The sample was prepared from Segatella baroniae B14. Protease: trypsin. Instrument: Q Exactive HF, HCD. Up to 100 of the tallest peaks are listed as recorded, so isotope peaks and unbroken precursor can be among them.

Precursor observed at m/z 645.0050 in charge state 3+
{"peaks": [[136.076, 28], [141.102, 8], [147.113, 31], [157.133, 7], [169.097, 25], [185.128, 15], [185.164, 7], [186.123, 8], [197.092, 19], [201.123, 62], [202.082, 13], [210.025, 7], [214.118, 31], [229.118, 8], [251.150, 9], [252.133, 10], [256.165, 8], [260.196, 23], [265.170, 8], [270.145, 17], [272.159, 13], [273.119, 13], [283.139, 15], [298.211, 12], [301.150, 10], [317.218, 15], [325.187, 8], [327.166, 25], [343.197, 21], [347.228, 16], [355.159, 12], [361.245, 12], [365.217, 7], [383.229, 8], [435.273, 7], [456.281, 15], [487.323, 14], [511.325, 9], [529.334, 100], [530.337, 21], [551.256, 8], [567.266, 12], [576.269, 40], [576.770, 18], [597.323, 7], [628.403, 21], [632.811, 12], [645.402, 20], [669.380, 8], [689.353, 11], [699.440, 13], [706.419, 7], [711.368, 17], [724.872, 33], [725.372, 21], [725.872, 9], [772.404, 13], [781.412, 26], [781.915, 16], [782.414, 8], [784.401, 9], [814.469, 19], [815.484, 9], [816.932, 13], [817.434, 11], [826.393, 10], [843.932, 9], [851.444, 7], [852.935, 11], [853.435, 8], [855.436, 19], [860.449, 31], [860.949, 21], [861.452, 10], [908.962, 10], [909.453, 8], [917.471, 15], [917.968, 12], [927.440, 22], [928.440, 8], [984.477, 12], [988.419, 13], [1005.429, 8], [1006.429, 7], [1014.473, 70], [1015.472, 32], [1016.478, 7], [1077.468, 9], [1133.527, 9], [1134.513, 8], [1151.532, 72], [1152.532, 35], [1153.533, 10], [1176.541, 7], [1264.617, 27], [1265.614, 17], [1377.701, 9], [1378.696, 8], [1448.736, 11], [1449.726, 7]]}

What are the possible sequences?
{"VNSAIALLHSTDNSYSLK": "99%"}

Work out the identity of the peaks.
147.113 y1; 260.196 y2; 347.228 y3; 597.323 y5; 711.368 y6; 826.393 y7; 927.440 y8; 1014.473 y9; 1151.532 y10; 576.269 y10++; 1264.617 y11; 632.811 y11++; 1377.701 y12; 689.353 y12++; 1448.736 y13; 724.872 y13++; 781.412 y14++; 816.932 y15++; 860.449 y16++; 917.471 y17++; 214.118 b2; 301.150 b3; 1133.527 y10-H2O; 1134.513 y10-NH3; 567.266 y10-H2O++; 772.404 y14-H2O++; 851.444 y16-H2O++; 908.962 y17-NH3++; 197.092 b2-NH3; 283.139 b3-H2O; 355.159 b4-NH3; 186.123 a2; 157.133 internal AI-CO; 185.128 internal AI; 201.123 internal SL; 202.082 internal NS; 251.150 internal LH; 256.165 internal AIA; 272.159 internal SAI; 273.119 internal NSA; 298.211 internal IAL; 343.197 internal SAIA; 435.273 internal ALLH; 136.076 immonium Y; 576.770 y10++ isotope; 725.372 y13++ isotope; 725.872 y13++ 2nd isotope; 781.915 y14++ isotope; 782.414 y14++ 2nd isotope; 817.434 y15++ isotope; 860.949 y16++ isotope; 861.452 y16++ 2nd isotope; 917.968 y17++ isotope; 928.440 y8 isotope; 1015.472 y9 isotope; 1016.478 y9 2nd isotope; 1152.532 y10 isotope; 1153.533 y10 2nd isotope; 1265.614 y11 isotope; 1378.696 y12 isotope; 1449.726 y13 isotope

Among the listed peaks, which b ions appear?
b2 and b3.